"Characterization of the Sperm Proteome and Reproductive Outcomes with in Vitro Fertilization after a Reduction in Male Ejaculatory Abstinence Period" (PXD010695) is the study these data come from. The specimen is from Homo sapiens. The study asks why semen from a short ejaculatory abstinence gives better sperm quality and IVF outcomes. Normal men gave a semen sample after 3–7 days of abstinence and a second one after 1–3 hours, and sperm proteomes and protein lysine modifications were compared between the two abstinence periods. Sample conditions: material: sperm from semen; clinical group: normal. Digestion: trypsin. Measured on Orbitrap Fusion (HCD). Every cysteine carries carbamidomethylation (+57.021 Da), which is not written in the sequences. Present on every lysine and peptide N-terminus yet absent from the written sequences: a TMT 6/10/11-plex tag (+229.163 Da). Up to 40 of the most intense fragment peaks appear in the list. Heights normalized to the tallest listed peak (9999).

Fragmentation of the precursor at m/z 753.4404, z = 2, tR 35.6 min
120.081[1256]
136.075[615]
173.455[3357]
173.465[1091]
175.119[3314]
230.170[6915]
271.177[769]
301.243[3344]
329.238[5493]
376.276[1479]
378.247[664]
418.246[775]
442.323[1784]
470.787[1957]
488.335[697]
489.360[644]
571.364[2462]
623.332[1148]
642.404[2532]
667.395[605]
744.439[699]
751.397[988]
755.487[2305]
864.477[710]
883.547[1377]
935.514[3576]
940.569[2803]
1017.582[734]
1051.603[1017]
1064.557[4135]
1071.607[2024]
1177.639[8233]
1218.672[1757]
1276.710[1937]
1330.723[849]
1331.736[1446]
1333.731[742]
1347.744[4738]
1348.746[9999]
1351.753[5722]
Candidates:
- VIEALQGMFIR (prob. 0.99)
Matched intensity: 60% | Backbone bonds with an ion: 10 of 10 | Protein match: Probable E3 ubiquitin-protein ligase HERC1 (HERC1, Q15751) | Position in protein: 607-617 | Observed mass: 1504.866 Da
Annotation: {"1177.639": "y10", "230.170": "whole tag", "329.238": "b1", "1064.557": "y9", "935.514": "y8", "301.243": "a1", "175.119": "y1", "940.569": "b7", "642.404": "b4", "571.364": "b3", "755.487": "b5", "1071.607": "b8", "442.323": "b2", "1218.672": "b9", "883.547": "b6", "120.081": "imm F", "623.332": "y5", "751.397": "y6", "418.246": "y3-17", "271.177": "y2-17", "864.477": "y7", "744.439": "prec-18(2+)"}